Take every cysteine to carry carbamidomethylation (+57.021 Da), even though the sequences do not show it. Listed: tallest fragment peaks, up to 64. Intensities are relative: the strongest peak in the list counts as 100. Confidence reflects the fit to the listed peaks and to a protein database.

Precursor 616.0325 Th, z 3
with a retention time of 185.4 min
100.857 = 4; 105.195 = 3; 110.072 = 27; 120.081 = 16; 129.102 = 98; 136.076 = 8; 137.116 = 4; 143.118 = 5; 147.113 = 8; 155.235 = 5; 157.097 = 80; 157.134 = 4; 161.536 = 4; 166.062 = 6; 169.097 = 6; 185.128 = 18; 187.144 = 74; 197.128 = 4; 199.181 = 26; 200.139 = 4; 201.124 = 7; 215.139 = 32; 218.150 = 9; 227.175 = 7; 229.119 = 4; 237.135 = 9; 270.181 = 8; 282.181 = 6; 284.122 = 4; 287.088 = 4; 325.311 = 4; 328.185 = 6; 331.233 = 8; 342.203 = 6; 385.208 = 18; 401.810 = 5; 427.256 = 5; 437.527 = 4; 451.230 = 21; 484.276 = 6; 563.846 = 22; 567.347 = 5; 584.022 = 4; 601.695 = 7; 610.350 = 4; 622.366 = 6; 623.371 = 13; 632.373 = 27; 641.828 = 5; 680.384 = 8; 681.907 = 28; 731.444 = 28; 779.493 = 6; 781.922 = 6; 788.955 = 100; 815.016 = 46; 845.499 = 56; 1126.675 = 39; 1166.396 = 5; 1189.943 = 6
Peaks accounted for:
147.113: y1 +K
218.150: y2 +A
331.233: y3 +I
1126.675: y11
563.846: y11(2+)
632.373: y12(2+) +H
681.907: y13(2+) +V
731.444: y14(2+) +V
788.955: y15(2+) +D
845.499: y16(2+) +L
157.097: b1 +[+43.0058]-L
270.181: b2 +L
385.208: b3 +D
484.276: b4 +V
200.139: y2-H2O
201.124: y2-NH3
623.371: y12-H2O(2+)
129.102: a1
610.350: precursor-NH3(3+)
157.134: internal-IA-CO
169.097: internal-PA
185.128: internal-IA
187.144: internal-TL-CO
197.128: internal-TL-H2O
215.139: internal-TL
229.119: internal-LD
237.135: internal-VH
328.185: internal-LDV
427.256: internal-LDVV
451.230: internal-DVVH
110.072: immonium H
Interpretation: [+43.0058]-LLDVVHPAAKTLVDIAK, near certain
Modifications: carbamylation on the N-terminus | Elemental formula: C84H144N22O24 | Share of listed intensity explained: 78% | Bonds covered: 9 of 16 | Measured neutral mass: 1845.076 Da | Order not shown by the fragments: P7-D14

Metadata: Sample species: Homo sapiens. Recorded for this sample: material: cells; strain: 143B.TK- and its rho0 derivative (mixed); method: SILAC labelling, Q Exactive; silac mix: rho0 cells versus parental 143B.TK- cells. The protease used was trypsin. Method used for fragmentation: HCD.